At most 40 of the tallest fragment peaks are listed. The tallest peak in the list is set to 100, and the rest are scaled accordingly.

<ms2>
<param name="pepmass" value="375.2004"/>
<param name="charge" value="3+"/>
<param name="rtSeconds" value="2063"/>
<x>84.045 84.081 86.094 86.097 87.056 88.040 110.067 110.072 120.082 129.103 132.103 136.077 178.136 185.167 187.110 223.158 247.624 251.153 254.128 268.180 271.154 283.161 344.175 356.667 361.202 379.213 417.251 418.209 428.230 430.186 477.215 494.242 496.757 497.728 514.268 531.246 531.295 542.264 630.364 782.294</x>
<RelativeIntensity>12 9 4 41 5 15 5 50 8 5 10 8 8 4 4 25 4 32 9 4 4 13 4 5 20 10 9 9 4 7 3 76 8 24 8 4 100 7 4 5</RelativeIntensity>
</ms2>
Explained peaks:
* 132.103 = y_1 +L
* 417.251 = y_3 +RE
* 531.295 = y_4 +N
* 630.364 = y_5 +V
* 251.153 = b_2 +HL
* 379.213 = b_3 +Q
* 494.242 = b_4 +D
* 247.624 = b_4++
* 496.757 = b_8++
* 514.268 = y_4-NH3
* 361.202 = b_3-H2O
* 477.215 = b_4-NH3
* 223.158 = a_2
* 271.154 = NR internal
* 84.045 = E-H2O immonium
* 86.097 = L/I immonium
* 87.056 = N immonium
* 88.040 = D immonium
* 110.072 = H immonium
Call: HLQDVNREL 99%
Mods: none
Precursor mass error: +1.1 ppm
Explained intensity: 74%
From protein: Dynactin subunit 1 (DCTN1, Q14203)
Residues: 526-534
Protein's organism: Homo sapiens
Order not fixed by the main ion series: H1-L2, R7-E8

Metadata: Organism(s): Homo sapiens. Sample details: run type: fraction series; strain: SK-N-MC expressing HLA-A*02:01; material: cells; health: Ewing sarcoma; treatment: interferon gamma; dose: 100 IU/mL; time: 24 h; extract: HLA class I peptides (bb7.2 immunoprecipitation); fraction: 4. No digest: the peptides were measured without adding a protease. The spectra come from Orbitrap Fusion, and fragmentation was by HCD.